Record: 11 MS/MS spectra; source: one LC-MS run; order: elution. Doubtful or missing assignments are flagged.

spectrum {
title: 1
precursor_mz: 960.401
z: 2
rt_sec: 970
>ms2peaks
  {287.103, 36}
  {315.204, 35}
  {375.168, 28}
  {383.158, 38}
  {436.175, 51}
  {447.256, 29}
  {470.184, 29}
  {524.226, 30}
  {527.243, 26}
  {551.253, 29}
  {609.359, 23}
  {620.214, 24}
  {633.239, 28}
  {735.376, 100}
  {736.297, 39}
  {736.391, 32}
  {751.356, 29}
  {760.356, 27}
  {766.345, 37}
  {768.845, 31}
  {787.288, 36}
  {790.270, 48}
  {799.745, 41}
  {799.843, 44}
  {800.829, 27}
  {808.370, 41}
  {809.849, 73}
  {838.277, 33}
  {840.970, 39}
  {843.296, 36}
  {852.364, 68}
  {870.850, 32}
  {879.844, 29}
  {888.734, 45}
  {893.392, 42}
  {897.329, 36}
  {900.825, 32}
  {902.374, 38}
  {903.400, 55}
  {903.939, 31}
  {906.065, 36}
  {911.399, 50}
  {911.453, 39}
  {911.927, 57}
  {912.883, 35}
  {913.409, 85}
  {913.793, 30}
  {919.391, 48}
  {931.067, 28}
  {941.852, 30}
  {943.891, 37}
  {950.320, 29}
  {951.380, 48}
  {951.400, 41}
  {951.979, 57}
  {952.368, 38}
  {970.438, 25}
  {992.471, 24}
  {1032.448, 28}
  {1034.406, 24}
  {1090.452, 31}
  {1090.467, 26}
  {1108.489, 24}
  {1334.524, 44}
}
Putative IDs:
1. ESSPSVQDSTS(ph)PGEHPAK, 0.80
2. ESSPSVQDS(ph)TSPGEHPAK, 0.05
Protein's organism: Homo sapiens; Observed mass: 1918.787 Da
Peak assignments (first sequence): {"315.204": "y3", "735.376": "y7", "902.374": "y8", "1090.452": "y10", "852.364": "y16^2", "992.471": "y10-98", "799.843": "y15-18^2", "383.158": "b4-18", "470.184": "b5-18", "951.400": "parent-18^2", "527.243": "internal-PSVQD"}

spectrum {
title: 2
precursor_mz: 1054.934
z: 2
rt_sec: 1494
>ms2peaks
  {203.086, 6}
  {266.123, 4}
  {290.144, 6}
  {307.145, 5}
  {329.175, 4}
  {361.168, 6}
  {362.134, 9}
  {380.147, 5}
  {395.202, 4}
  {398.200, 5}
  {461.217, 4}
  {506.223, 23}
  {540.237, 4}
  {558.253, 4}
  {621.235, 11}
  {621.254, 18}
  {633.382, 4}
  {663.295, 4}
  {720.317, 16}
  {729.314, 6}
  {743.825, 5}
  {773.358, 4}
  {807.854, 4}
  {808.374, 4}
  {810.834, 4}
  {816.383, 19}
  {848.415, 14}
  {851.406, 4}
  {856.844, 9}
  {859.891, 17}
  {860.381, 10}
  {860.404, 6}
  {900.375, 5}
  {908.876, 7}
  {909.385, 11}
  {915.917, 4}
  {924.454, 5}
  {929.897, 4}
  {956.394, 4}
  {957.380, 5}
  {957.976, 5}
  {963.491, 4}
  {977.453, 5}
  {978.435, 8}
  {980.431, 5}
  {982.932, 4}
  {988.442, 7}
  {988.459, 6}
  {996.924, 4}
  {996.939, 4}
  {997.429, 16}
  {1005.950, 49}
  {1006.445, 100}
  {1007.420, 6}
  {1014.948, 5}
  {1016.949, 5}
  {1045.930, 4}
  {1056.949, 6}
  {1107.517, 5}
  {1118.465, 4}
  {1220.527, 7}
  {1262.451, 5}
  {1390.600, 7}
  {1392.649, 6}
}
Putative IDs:
1. YESQLS(ph)TNEEKVDTDDR, 0.65
2. YESQLST(ph)NEEKVDTDDR, 0.30
Protein's organism: Homo sapiens; Observed mass: 2107.853 Da
Peak assignments (first sequence): {"290.144": "y2", "506.223": "y4", "621.254": "y5", "720.317": "y6", "848.415": "y7", "977.453": "y8", "1220.527": "y10", "908.876": "y15^2", "380.147": "b3", "1390.600": "y12-98", "816.383": "y14-98^2", "856.844": "y14-17^2", "859.891": "y15-98^2", "900.375": "y15-17^2", "362.134": "b3-18", "1005.950": "parent-98^2", "1045.930": "parent-18^2", "909.385": "y15^2 isotope", "1006.445": "parent-98^2 isotope"}

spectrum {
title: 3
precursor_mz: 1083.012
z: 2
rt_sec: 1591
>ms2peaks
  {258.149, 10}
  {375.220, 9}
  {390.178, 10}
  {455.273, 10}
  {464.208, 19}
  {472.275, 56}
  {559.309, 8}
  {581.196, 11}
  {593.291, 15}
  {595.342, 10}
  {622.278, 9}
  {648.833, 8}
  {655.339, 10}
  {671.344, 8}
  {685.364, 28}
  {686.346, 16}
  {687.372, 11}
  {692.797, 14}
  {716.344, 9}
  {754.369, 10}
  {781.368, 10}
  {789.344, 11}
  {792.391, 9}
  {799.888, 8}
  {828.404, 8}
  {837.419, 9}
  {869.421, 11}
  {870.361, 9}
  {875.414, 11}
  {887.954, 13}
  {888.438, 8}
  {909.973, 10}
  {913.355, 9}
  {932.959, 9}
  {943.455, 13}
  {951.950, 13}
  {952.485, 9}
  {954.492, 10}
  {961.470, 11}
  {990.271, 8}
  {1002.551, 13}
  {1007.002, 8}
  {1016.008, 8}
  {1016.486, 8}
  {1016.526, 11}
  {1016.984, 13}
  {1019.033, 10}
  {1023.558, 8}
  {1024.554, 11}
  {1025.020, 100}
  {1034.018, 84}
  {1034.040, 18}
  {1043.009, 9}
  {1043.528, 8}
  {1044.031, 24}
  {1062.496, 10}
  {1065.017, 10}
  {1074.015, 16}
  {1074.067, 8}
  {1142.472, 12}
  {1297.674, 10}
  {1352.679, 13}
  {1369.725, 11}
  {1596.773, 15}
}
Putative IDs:
1. GSSPSIRPIQGSQGSS(ph)SPVEK, 0.50
2. GSSPSIRPIQGSQGS(ph)SSPVEK, 0.25
3. GSSPSIRPIQGSQGSSS(ph)PVEK, 0.15
4. other, 0.10
Protein's organism: Homo sapiens; Observed mass: 2164.009 Da
Peak assignments (first sequence): {"375.220": "y3", "472.275": "y4", "559.309": "y5", "870.361": "y8", "1142.472": "y11", "685.364": "b7", "1023.558": "b10", "1352.679": "b14", "258.149": "y2-18", "1034.018": "parent-98^2", "1074.015": "parent-18^2"}

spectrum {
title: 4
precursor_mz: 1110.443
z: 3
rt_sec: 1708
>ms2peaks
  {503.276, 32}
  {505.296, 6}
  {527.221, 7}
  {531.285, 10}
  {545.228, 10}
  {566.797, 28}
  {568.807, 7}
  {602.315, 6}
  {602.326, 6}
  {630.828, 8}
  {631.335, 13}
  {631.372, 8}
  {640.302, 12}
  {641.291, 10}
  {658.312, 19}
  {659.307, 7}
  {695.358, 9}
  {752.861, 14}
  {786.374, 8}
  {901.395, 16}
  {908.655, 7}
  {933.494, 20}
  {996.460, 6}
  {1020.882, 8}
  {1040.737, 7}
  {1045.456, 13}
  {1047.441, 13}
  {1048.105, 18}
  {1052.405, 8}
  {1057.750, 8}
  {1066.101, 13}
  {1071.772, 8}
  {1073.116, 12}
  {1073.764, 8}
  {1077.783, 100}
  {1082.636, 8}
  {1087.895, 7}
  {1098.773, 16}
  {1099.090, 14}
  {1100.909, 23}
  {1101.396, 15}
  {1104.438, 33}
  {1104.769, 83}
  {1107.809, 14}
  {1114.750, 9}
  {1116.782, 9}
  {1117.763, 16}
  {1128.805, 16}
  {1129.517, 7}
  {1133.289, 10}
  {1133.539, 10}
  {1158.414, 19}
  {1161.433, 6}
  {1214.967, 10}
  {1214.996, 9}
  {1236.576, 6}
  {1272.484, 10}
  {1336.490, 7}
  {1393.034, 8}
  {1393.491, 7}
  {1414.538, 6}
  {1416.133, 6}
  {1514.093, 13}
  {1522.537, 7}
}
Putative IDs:
1. GTGSGGQLQDLDC(cam)S(ph)S(ph)SDDEGAAQNSTKPSATK, 0.35
2. GTGSGGQLQDLDC(cam)SS(ph)S(ph)DDEGAAQNSTKPSATK, 0.35
3. GTGSGGQLQDLDC(cam)S(ph)SS(ph)DDEGAAQNSTKPSATK, 0.30
Protein's organism: Homo sapiens; Observed mass: 3328.307 Da
Peak assignments (first sequence): {"503.276": "y5", "631.372": "y6", "933.494": "y9", "531.285": "y10^2", "566.797": "y11^2", "602.315": "y12^2", "630.828": "y13^2", "695.358": "y14^2", "752.861": "y15^2", "1020.882": "y19^2", "1100.909": "y20^2", "1158.414": "y21^2", "1214.967": "y22^2", "1272.484": "y23^2", "1336.490": "y24^2", "1393.034": "y25^2", "1514.093": "y28^2", "1057.750": "y30^3", "545.228": "b7", "658.312": "b8", "786.374": "b9", "901.395": "b10", "1129.517": "b12", "527.221": "b7-18", "640.302": "b8-18", "641.291": "b8-17", "996.460": "b11-18", "1077.783": "parent-98^3", "1104.438": "parent-18^3", "1104.769": "parent-17^3"}

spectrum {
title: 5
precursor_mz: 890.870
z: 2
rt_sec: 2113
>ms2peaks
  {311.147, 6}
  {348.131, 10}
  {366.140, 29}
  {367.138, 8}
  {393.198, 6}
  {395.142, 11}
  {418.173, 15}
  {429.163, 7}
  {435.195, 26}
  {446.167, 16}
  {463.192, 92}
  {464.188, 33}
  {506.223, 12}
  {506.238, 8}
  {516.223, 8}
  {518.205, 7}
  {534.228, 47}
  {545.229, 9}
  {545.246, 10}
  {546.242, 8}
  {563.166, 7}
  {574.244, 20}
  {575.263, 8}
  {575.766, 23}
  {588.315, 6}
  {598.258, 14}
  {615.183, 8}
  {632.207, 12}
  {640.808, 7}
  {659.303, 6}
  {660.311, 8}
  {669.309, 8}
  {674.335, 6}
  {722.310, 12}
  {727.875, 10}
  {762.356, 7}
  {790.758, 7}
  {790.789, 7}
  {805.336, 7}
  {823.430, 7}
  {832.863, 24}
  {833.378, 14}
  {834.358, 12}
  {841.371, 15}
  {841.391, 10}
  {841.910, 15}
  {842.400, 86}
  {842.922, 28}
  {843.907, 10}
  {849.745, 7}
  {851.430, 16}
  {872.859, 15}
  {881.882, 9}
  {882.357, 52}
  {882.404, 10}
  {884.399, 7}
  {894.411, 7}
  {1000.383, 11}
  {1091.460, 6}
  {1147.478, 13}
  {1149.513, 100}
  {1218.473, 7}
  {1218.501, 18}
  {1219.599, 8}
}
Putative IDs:
1. TC(cam)TTVAFTQVNS(ph)EDK, 0.75
2. TC(cam)TTVAFT(ph)QVNSEDK, 0.15
Protein's organism: Homo sapiens; Observed mass: 1779.725 Da
Peak assignments (first sequence): {"1000.383": "y8", "1147.478": "y9", "574.244": "y9^2", "1218.501": "y10", "659.303": "y11^2", "464.188": "b4", "882.404": "b8", "1219.599": "y11-98", "446.167": "b4-18", "545.246": "b5-18", "841.910": "parent-98^2", "881.882": "parent-18^2", "882.357": "parent-17^2"}

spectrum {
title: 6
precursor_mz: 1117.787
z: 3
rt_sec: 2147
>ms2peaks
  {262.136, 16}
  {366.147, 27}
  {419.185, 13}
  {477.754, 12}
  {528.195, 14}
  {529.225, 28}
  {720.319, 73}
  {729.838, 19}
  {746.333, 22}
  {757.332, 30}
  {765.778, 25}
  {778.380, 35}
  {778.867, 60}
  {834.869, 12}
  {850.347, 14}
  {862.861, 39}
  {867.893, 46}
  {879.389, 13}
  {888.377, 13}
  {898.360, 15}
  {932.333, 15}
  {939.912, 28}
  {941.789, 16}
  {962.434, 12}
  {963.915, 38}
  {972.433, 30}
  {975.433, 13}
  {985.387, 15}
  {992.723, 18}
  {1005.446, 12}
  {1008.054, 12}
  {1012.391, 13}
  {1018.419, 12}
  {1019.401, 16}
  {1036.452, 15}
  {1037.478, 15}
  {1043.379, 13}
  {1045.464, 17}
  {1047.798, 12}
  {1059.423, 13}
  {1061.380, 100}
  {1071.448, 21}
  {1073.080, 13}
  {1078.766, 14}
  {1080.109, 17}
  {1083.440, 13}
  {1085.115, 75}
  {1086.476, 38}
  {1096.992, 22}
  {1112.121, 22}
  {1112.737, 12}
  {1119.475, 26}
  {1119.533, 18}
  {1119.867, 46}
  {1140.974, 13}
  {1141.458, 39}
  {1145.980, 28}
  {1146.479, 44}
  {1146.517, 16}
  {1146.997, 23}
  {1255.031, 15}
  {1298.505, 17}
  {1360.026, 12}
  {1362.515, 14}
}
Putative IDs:
1. TEQDPNC(cam)SEPDAEGVS(ph)PPPVESQTPM(ox)DVDK, 0.90
Elemental formula: C133H208N35O60PS2; Bond coverage: 8 of 29; Protein's organism: Homo sapiens; Observed mass: 3350.339 Da; Residues the ladder does not order: T1-S8, P10-E13, G14-S16, P18-E21, S22-T24, P25-V28, D29-K30
Peak assignments: {"262.136": "y2", "720.319": "y6", "1036.452": "y9", "729.838": "y13^2", "778.380": "y14^2", "939.912": "y17^2", "1145.980": "y21^2", "932.333": "b8", "1061.380": "b9", "1096.992": "y21-98^2", "1043.379": "b9-18", "1085.115": "parent-98^3", "1112.121": "parent-17^3", "1146.479": "y21^2 isotope"}

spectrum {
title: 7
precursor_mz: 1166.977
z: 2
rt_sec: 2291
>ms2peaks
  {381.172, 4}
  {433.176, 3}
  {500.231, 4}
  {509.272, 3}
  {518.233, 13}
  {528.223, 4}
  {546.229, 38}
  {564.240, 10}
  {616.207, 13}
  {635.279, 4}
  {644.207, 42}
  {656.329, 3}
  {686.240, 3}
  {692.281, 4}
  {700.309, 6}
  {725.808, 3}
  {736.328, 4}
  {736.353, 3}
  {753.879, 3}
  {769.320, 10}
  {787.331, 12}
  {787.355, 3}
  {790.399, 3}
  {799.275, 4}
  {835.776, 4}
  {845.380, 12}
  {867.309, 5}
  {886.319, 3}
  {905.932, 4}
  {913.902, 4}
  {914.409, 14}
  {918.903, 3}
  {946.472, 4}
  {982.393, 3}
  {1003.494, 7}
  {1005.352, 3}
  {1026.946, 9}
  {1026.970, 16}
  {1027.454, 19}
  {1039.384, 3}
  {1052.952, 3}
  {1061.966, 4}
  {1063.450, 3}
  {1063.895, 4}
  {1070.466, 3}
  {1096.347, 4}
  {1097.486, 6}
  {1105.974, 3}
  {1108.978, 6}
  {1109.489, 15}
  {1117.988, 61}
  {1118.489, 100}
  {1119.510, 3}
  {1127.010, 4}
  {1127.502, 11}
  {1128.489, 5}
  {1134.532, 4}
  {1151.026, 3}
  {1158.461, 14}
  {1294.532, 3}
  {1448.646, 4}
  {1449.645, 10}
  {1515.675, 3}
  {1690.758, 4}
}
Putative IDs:
1. (ac)-AS(ph)PEHPGSPGC(cam)MGPITQC(cam)TAR, 0.99
Elemental formula: C91H146N29O35PS3; Bond coverage: 9 of 20; Protein's organism: Homo sapiens; Observed mass: 2331.939 Da; Residues the ladder does not order: A1-S2, P3-E4, P6-S8, P9-G10, P14-I15, T16-R21
Peak assignments: {"736.353": "y6", "946.472": "y8", "1003.494": "y9", "1134.532": "y10", "1448.646": "y13", "845.380": "y16^2", "913.902": "y17^2", "1026.946": "y19^2", "644.207": "b5", "1039.384": "b10", "546.229": "b5-98", "700.309": "b7-98", "787.331": "b8-98", "867.309": "b8-18", "616.207": "a5", "1117.988": "parent-98^2", "1158.461": "parent-17^2", "518.233": "internal-PEHPG", "1027.454": "y19^2 isotope", "1118.489": "parent-98^2 isotope"}

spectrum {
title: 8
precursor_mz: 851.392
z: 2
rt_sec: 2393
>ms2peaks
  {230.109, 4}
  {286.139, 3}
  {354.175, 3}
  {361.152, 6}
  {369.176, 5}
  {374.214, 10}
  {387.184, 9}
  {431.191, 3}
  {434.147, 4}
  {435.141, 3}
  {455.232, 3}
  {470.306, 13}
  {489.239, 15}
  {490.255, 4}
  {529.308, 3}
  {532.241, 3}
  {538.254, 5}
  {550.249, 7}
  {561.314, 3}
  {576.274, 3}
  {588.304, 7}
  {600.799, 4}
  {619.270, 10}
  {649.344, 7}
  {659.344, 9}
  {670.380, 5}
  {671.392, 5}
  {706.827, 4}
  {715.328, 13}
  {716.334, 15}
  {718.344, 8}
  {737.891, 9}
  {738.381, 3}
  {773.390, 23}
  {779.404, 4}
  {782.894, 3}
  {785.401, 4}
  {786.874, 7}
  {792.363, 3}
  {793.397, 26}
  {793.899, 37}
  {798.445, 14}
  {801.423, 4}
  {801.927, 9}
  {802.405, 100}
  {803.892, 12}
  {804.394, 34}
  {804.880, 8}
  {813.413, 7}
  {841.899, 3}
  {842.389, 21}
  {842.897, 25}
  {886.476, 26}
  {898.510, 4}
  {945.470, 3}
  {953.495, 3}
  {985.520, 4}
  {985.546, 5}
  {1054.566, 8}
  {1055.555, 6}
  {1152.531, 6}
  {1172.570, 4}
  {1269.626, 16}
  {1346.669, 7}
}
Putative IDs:
1. EKEYS(ph)VLNAVDQAR, 0.99
Elemental formula: C69H113N20O28P; Bond coverage: 10 of 13; Protein's organism: Homo sapiens; Observed mass: 1700.769 Da; Residues the ladder does not order: K2-E3, Q12-R14
Peak assignments: {"374.214": "y3", "489.239": "y4", "588.304": "y5", "659.344": "y6", "773.390": "y7", "886.476": "y8", "985.546": "y9", "1152.531": "y10", "786.874": "y13^2", "387.184": "b3", "550.249": "b4", "1054.566": "y10-98", "1346.669": "y12-98", "737.891": "y13-98^2", "369.176": "b3-18", "532.241": "b4-18", "619.270": "b5-98", "718.344": "b6-98", "945.470": "b8-98", "802.405": "parent-98^2", "842.389": "parent-18^2", "286.139": "internal-AVD", "842.897": "parent-18^2 isotope"}

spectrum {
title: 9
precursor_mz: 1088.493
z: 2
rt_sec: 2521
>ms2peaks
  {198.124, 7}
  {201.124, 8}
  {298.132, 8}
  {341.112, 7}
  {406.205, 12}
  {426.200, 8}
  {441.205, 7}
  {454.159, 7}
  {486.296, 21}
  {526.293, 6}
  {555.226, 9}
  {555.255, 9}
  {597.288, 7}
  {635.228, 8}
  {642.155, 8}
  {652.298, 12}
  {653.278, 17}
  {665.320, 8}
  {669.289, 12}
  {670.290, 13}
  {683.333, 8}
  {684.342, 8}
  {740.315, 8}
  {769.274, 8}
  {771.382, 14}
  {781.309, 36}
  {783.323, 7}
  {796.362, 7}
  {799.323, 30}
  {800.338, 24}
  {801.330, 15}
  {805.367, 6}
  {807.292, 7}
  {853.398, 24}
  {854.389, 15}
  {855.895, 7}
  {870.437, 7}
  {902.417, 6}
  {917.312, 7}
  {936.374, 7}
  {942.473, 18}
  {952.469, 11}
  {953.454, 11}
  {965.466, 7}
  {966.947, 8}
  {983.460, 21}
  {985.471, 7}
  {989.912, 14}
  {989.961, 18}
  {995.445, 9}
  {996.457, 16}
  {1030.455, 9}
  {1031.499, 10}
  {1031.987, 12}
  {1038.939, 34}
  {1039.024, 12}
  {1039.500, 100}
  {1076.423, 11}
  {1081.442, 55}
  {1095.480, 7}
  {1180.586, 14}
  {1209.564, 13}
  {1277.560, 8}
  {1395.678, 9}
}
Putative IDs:
1. KS(ph)QDLESVQEVGGSYWQR, 0.90
Elemental formula: C90H139N26O35P; Bond coverage: 6 of 17; Protein's organism: Homo sapiens; Observed mass: 2174.971 Da; Residues the ladder does not order: K1-E6, S7-V8, G13-R18
Peak assignments: {"796.362": "y6", "853.398": "y7", "952.469": "y8", "1209.564": "y10", "1395.678": "y12", "781.309": "b6", "1095.480": "b9", "198.124": "b2-98", "441.205": "b4-98", "683.333": "b6-98", "653.278": "b11-18^2", "1039.500": "parent-98^2"}

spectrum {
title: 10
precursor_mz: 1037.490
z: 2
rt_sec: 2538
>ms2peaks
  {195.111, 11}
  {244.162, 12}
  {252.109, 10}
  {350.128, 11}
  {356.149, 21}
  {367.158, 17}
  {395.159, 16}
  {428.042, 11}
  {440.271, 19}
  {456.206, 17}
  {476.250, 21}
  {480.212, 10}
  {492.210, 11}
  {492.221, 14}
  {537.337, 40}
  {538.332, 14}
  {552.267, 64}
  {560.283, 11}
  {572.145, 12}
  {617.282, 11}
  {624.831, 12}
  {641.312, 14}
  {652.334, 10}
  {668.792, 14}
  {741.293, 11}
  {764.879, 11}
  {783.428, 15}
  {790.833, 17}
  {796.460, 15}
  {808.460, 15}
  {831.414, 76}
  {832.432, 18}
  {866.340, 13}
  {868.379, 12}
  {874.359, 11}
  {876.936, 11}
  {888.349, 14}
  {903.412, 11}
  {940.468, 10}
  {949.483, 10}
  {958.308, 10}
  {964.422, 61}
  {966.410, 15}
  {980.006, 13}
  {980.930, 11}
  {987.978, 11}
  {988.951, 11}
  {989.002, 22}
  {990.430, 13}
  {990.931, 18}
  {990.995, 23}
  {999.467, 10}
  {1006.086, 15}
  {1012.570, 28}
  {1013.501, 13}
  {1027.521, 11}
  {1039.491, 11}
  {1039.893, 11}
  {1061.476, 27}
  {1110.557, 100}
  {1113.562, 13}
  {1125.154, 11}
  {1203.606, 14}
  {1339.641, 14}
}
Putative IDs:
1. EGPEPPEEVPPPTT(ph)PPVPK, 0.65
2. EGPEPPEEVPPPT(ph)TPPVPK, 0.20
Protein's organism: Homo sapiens; Observed mass: 2072.965 Da
Peak assignments (first sequence): {"244.162": "y2", "537.337": "y5", "1013.501": "y9", "1110.557": "y10", "831.414": "y15^2", "964.422": "b9", "1061.476": "b10", "1012.570": "y10-98", "395.159": "b4-18", "492.210": "b5-18", "552.267": "internal-PPEEV"}

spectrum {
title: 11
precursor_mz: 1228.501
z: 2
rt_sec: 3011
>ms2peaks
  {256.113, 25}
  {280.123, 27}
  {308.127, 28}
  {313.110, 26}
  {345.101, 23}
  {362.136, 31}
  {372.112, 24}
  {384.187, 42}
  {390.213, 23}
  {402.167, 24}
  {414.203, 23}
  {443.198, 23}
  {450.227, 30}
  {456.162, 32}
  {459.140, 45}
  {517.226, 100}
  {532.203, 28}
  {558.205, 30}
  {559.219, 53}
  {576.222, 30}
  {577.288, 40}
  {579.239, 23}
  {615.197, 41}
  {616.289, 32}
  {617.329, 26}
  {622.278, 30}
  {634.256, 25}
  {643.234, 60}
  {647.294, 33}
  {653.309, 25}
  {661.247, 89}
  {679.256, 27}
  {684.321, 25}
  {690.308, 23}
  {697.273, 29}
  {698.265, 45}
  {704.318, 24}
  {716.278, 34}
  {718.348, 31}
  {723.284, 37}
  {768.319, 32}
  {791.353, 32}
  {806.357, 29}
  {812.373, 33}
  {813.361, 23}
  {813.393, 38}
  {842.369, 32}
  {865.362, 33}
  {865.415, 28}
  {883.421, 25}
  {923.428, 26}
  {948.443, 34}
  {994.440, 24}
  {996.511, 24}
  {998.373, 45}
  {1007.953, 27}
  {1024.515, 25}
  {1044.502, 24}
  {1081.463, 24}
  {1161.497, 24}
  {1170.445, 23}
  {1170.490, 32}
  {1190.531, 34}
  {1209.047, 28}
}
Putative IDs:
1. DTYSTEAPLGEGTEQYVNS(ph)ISD, 0.55
2. DTYSTEAPLGEGTEQYVNSIS(ph)D, 0.05
3. other, 0.40
Observed mass: 2454.987 Da
Peak assignments (first sequence): {"615.197": "y5", "697.273": "b6", "768.319": "b7", "865.362": "b8", "517.226": "y5-98", "616.289": "y6-98", "362.136": "b3-18", "679.256": "b6-18"}

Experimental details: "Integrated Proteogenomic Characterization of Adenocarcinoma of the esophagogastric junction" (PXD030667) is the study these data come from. Organism of origin: Homo sapiens. Proteogenomic study of adenocarcinoma of the esophagogastric junction (AEG), profiling the proteome and phosphoproteome of tumor tissues and paired normal adjacent tissues from 103 untreated patients. Tumor versus normal differences and proteomic subtypes of tumors were examined. Cleaved with trypsin. MS used: autoflex.